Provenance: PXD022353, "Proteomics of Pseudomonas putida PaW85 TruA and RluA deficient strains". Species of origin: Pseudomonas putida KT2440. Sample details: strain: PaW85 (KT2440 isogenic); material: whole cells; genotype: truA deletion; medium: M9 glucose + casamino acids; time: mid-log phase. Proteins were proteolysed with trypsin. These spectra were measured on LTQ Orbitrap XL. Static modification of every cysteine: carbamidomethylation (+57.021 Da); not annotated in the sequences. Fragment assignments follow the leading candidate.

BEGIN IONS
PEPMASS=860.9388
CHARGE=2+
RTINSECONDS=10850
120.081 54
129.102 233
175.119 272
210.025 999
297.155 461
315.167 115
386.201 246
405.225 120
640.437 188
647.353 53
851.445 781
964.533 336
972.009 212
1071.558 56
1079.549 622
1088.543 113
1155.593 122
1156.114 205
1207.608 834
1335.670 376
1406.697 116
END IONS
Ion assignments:
- 1207.608: y10
- 851.445: y7
- 1079.549: y9
- 297.155: b3-H2O
- 1335.670: y11
- 964.533: y8
- 175.119: y1
- 386.201: b4
- 405.225: y3
- 1406.697: y12
- 315.167: b3
- 120.081: imm F
- 647.353: y5
Peptide call: VTNAQQDLGFELMVR
Match probability: 99%
Mods: none
Chemical formula: C74H121N21O24S
Monoisotopic mass: 1719.8614 Da
Error: +1.0 ppm
Share of listed intensity explained: 67%
Bond coverage: 9 of 14
Taxon: Pseudomonas putida